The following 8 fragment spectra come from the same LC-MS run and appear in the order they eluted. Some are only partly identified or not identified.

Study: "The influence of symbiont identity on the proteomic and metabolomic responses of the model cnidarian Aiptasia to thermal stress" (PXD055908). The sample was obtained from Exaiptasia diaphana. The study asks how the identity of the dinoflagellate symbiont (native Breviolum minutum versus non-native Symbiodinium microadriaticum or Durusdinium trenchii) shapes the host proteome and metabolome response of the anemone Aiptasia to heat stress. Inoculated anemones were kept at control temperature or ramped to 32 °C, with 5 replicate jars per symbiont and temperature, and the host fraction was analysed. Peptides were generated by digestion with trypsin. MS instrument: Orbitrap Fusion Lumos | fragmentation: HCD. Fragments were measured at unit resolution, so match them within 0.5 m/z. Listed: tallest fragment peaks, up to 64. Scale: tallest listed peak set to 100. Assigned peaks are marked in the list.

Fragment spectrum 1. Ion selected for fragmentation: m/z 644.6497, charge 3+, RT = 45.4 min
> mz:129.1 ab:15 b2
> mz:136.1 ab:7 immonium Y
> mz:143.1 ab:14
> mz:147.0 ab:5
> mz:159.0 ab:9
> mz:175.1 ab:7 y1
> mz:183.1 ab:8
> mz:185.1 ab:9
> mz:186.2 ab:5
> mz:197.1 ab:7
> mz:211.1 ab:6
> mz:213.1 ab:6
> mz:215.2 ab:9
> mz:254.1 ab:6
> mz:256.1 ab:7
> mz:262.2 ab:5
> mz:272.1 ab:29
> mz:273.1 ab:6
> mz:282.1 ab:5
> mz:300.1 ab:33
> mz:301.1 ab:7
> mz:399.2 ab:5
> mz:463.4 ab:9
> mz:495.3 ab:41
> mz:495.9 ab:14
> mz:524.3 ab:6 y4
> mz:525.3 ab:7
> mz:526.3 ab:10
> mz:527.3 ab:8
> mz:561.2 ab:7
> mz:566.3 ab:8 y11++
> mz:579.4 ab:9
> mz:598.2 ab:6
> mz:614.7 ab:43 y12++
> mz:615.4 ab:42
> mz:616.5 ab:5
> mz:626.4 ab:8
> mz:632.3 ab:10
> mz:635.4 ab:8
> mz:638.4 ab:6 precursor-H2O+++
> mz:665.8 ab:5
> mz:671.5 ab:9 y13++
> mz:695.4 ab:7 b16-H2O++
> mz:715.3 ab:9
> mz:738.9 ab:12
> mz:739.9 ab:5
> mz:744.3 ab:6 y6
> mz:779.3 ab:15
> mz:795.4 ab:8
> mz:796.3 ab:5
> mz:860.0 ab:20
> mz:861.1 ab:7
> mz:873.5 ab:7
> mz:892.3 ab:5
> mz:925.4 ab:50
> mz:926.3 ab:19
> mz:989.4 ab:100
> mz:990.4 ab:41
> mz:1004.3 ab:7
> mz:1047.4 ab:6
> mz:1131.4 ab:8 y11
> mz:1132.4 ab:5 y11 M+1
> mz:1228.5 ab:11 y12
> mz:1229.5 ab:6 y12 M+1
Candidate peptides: {"GAGSSTEIPGGGSEGYHVLR selected as M+1": 0.90}

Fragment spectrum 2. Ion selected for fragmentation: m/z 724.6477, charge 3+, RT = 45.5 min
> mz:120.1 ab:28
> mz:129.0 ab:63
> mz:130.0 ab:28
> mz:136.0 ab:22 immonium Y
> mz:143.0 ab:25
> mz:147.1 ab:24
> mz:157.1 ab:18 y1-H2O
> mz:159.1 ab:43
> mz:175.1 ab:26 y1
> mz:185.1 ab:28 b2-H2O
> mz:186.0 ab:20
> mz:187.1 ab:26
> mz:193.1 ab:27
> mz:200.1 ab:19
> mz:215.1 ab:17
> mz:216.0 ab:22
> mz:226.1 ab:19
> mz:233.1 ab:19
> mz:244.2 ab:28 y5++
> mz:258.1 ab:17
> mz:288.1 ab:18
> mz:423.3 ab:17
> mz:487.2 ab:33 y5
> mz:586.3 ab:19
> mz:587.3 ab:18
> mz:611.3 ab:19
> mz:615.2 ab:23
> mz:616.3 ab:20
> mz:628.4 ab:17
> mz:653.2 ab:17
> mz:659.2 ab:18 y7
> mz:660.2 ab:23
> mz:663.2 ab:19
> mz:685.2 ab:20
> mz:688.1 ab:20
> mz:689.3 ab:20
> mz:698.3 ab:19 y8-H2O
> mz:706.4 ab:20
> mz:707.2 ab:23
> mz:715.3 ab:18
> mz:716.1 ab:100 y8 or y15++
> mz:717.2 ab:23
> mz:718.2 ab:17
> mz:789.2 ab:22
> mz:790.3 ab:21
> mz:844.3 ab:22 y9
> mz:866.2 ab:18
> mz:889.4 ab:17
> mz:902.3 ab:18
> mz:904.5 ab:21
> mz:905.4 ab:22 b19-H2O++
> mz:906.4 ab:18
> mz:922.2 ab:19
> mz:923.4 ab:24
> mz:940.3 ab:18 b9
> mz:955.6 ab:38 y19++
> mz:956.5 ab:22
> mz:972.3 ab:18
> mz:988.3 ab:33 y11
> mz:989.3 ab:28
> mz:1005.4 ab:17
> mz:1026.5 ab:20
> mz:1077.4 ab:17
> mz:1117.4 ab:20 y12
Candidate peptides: {"TTGDDSYEALESGQGGDSGPAR selected as M+2": 0.90}

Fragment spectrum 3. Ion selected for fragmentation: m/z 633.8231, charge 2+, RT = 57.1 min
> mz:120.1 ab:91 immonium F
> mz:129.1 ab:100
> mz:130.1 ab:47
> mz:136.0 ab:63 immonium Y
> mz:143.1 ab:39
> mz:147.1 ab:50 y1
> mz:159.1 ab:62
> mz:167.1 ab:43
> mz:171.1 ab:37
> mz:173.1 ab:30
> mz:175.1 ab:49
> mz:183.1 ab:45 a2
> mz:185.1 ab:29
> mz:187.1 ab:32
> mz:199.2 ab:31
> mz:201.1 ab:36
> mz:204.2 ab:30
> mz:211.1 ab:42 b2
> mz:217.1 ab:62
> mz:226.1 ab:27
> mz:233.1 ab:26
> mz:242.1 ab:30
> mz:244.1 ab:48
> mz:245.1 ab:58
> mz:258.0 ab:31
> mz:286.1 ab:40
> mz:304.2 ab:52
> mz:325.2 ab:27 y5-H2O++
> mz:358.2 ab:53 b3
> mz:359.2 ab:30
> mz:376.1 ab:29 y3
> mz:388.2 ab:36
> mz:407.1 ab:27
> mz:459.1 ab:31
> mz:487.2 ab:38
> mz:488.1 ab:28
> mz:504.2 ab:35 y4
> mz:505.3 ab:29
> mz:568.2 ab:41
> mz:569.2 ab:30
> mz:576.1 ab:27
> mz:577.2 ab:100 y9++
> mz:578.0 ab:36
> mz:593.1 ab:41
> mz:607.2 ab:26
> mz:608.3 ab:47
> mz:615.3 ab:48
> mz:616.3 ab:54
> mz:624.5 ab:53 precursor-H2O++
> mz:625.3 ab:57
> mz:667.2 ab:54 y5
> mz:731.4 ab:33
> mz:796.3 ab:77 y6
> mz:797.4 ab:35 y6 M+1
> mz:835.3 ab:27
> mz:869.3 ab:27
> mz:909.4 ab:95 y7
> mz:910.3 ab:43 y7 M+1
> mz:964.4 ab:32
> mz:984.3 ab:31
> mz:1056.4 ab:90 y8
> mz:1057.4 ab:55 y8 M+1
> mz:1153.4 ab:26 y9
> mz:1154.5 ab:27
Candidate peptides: {"LPFIEYQGD[+57.0215]K": 0.70}

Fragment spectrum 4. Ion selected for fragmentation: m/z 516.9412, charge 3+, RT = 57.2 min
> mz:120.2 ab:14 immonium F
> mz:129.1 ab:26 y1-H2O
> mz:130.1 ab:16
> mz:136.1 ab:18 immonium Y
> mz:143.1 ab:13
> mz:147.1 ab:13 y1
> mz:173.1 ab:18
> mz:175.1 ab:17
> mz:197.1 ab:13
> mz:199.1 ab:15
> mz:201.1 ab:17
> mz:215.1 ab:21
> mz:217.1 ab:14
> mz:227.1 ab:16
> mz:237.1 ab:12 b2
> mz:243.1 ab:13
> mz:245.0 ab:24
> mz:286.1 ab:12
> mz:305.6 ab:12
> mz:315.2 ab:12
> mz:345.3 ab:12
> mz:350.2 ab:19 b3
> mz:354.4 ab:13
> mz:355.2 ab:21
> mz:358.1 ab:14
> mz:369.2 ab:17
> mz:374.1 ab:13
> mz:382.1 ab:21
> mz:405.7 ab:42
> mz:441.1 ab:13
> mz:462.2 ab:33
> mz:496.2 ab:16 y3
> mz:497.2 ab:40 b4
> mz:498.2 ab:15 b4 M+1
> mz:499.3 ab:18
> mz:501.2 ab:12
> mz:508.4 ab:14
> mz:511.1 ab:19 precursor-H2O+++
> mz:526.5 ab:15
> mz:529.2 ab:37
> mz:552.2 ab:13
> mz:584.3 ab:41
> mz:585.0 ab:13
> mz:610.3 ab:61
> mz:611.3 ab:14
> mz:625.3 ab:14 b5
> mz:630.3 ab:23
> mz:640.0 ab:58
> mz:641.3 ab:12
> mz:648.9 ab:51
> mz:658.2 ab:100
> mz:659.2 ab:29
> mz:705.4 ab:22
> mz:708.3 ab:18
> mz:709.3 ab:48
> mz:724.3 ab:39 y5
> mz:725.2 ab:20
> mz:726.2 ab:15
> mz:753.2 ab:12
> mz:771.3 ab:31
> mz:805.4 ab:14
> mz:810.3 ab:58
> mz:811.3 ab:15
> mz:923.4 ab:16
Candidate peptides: {"VHIFQTVDLYE[+57.0215]K": 0.60, "VHIFQTVD[+57.0215]LYEK": 0.15}
The doubt is over which residue is modified.

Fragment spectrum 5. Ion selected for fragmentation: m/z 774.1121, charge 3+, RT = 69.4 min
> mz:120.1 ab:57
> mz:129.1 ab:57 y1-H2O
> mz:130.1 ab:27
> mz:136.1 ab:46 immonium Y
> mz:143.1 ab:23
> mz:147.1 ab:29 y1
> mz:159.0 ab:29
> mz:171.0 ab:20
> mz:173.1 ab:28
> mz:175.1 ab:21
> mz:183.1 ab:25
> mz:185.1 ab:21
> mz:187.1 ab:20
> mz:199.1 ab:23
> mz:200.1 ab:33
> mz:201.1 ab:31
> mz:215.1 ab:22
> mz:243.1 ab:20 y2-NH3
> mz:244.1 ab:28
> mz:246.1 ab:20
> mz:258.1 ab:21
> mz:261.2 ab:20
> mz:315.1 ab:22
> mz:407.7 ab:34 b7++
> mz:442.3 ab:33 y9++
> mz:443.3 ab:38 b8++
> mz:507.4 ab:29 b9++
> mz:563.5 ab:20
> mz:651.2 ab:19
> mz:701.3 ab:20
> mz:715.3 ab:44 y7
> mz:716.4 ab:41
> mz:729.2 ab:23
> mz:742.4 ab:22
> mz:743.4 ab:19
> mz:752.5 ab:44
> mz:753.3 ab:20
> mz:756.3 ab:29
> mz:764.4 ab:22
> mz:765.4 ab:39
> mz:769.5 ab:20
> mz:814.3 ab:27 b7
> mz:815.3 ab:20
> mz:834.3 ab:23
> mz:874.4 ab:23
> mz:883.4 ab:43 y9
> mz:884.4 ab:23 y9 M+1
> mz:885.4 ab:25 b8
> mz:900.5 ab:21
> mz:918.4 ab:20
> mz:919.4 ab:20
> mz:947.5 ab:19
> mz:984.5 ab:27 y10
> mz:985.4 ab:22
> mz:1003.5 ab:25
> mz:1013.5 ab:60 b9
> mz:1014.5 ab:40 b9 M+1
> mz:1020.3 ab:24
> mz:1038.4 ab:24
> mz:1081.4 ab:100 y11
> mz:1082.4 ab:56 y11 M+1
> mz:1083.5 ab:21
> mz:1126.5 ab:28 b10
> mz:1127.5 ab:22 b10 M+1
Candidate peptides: {"[+57.0215]-YRGPAIVAQIIPTPAAQAGQIK": 0.30}

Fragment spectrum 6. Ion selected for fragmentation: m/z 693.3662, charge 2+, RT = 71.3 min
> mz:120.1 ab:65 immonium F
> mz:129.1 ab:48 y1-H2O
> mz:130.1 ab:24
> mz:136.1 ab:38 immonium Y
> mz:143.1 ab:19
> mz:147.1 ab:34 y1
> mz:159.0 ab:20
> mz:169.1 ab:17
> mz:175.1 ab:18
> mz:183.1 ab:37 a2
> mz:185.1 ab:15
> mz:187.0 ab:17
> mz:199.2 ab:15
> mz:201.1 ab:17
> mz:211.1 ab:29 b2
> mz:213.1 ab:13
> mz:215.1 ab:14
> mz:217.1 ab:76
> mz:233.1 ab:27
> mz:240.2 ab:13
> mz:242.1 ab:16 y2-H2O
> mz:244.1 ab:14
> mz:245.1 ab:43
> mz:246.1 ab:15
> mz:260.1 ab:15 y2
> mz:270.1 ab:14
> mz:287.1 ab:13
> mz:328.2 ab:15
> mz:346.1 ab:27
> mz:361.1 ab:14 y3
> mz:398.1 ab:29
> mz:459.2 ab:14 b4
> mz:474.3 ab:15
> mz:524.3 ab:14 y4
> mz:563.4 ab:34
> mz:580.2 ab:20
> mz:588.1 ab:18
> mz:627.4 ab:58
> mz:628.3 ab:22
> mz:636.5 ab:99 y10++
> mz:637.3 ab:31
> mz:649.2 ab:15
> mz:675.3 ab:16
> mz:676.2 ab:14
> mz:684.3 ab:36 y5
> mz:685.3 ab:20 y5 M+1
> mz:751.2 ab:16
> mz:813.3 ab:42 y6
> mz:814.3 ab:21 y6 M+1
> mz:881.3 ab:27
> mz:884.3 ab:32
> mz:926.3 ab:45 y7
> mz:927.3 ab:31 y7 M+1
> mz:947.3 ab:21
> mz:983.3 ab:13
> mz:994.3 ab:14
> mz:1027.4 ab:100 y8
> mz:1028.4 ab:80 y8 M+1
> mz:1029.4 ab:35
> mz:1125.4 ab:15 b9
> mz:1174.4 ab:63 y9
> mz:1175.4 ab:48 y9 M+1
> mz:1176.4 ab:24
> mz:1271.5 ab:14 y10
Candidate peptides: {"IPFTLEC[+57.0215]YTIK selected as M+1": 0.99}

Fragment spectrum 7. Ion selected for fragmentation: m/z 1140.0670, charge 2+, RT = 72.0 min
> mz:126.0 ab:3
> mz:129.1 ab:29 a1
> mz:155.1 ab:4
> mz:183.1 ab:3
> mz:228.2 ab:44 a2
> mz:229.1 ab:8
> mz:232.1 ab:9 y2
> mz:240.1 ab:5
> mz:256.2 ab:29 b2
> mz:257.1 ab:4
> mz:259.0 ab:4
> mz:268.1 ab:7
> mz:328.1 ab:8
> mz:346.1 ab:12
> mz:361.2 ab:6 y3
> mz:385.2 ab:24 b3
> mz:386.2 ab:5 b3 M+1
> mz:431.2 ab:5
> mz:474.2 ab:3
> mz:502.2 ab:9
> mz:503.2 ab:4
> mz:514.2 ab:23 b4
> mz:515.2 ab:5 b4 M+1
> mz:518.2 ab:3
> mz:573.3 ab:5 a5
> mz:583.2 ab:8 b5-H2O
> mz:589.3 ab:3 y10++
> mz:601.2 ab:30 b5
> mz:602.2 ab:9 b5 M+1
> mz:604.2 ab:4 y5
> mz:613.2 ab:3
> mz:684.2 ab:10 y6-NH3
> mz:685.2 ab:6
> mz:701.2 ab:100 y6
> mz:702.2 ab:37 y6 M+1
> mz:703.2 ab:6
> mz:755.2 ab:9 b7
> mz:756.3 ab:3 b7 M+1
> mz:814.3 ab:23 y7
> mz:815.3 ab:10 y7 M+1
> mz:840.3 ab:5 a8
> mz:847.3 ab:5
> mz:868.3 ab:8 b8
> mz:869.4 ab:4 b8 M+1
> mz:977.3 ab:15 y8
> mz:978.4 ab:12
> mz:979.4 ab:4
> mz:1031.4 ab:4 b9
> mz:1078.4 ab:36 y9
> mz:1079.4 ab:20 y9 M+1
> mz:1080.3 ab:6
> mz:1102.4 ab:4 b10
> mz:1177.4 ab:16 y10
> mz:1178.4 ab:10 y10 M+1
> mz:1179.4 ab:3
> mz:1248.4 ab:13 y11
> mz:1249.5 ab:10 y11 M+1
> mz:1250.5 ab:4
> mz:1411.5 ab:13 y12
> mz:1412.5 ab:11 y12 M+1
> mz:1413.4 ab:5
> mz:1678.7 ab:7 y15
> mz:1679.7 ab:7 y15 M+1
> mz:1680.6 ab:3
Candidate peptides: {"[+57.0215]-VVEESPGIYAVTYIPNEEGR": 0.75}

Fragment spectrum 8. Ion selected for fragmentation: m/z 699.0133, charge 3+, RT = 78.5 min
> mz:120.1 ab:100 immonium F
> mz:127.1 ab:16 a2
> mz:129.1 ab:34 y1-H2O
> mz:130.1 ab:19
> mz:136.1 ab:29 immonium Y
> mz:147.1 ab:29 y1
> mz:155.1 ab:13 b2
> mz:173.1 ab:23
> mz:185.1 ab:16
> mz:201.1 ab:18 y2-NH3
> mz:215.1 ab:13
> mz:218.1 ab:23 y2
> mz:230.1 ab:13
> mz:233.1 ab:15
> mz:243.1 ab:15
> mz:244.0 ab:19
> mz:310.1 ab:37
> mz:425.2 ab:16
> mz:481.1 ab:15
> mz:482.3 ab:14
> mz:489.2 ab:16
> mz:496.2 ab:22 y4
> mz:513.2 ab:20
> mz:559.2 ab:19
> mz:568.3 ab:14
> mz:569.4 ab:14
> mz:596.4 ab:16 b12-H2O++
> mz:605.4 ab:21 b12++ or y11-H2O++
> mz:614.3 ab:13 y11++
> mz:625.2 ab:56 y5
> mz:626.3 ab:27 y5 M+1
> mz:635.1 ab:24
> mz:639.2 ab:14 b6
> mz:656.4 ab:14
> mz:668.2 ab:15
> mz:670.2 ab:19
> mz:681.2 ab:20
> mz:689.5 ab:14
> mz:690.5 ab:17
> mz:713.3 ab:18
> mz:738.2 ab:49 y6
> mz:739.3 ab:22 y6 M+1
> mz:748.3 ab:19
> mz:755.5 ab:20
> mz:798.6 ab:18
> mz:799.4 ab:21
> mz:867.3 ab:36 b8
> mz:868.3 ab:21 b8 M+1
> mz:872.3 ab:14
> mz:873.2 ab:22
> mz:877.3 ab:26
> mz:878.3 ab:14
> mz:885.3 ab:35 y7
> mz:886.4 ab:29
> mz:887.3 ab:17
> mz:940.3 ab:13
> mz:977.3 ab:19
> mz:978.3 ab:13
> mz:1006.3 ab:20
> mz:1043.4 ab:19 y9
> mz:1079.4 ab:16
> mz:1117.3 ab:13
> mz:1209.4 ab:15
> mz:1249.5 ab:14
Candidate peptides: {"GPSLFHLDPSGTFIEYDAK selected as M+1": 0.99}